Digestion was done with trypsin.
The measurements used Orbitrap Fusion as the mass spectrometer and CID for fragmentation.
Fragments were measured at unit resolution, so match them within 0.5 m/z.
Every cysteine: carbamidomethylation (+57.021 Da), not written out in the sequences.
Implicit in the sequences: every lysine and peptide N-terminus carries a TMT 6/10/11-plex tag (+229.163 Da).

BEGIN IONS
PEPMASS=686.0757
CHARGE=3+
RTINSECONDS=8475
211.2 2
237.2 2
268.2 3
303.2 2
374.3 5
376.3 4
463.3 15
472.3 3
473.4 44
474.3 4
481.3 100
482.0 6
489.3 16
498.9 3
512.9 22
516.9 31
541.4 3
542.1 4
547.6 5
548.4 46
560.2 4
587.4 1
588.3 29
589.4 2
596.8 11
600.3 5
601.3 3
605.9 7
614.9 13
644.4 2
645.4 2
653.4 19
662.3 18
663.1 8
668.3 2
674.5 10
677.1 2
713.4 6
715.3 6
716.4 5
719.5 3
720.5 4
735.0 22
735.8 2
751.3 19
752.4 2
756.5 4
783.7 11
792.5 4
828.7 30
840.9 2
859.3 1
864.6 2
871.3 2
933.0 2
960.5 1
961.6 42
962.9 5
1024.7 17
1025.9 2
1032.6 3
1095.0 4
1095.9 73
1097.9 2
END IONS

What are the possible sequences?
GVTLLDPVAPLYDPK
Posterior probability: 0.99

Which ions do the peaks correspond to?
473.4 [y_2 +PK], 237.2 [y_2++], 588.3 [y_3 +D], 751.3 [y_4 +Y], 864.6 [y_5 +L], 961.6 [y_6 +P], 481.3 [y_6++], 1032.6 [y_7 +A], 516.9 [y_7++], 614.9 [y_9++ +PV], 600.3 [b_4], 713.4 [b_5 +L], 828.7 [b_6 +D], 463.3 [b_7++ +P], 1024.7 [b_8 +V], 512.9 [b_8++], 1095.9 [b_9 +A], 548.4 [b_9++], 596.8 [b_10++ +P], 653.4 [b_11++ +L], 735.0 [b_12++ +Y], 792.5 [b_13++ +D], 783.7 [b_13-H2O++], 474.3 [y_2 isotope], 589.4 [y_3 isotope], 752.4 [y_4 isotope], 1025.9 [b_8 isotope]

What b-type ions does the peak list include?
b4, b5, b6, b7, b8, b9, b10, b11, b12 and b13.

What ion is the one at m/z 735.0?
The peak at m/z 735.0 belongs to b_12++, i.e. the first 12 residues (GVTLLDPVAPLY), charge 2+.

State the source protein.
N-acetyl-D-glucosamine kinase (PAPYR_4135, A0ABQ8UMP5), residues 874 to 888.